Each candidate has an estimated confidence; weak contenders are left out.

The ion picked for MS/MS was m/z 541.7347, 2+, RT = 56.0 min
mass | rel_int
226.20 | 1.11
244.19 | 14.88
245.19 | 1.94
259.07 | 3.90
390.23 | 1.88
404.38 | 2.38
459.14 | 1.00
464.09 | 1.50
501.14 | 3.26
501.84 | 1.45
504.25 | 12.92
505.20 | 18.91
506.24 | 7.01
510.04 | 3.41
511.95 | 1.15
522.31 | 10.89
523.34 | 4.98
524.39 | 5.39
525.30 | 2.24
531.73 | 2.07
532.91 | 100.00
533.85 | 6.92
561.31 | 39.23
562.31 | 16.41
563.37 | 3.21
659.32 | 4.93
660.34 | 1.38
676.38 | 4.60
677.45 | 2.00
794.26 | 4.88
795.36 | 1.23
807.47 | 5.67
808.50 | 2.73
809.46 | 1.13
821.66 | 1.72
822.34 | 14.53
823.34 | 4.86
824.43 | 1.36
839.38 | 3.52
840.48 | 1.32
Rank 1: QM(ox)MDPGYPK (0.90) or QMM(ox)DPGYPK (0.10)
Modifications: oxidation on M2
Error: -2.2 ppm
Share of listed intensity explained: 82%
Protein: Macrophage metalloelastase (MMP12, P39900)
Organism: Homo sapiens
Peak annotations, taking the likeliest candidate: [(244.19, "y2"), (259.07, "b2-NH3"), (404.38, "y7^2+"), (504.25, "b4-H2O"), (505.20, "b4-NH3"), (506.24, "b4-NH3 iso1"), (522.31, "b4"), (523.34, "b4 iso1"), (532.91, "prec-H2O^2+"), (561.31, "y5"), (562.31, "y5 iso1"), (807.47, "y7"), (808.50, "y7 iso1"), (822.34, "b7-NH3"), (823.34, "b7-NH3 iso1"), (839.38, "b7"), (840.48, "b7 iso1")]

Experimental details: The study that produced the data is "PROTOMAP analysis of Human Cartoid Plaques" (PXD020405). Species of origin: Homo sapiens. Sample details: material: carotid atherosclerotic plaque tissue; clinical group: carotid atherosclerosis; method: SDS-PAGE in-gel tryptic digest, label-free LC-MS/MS; fraction: gel band 13. For digestion, trypsin was used. Ions fragmented via CID. MS2 resolution: low (0.5 m/z tolerance).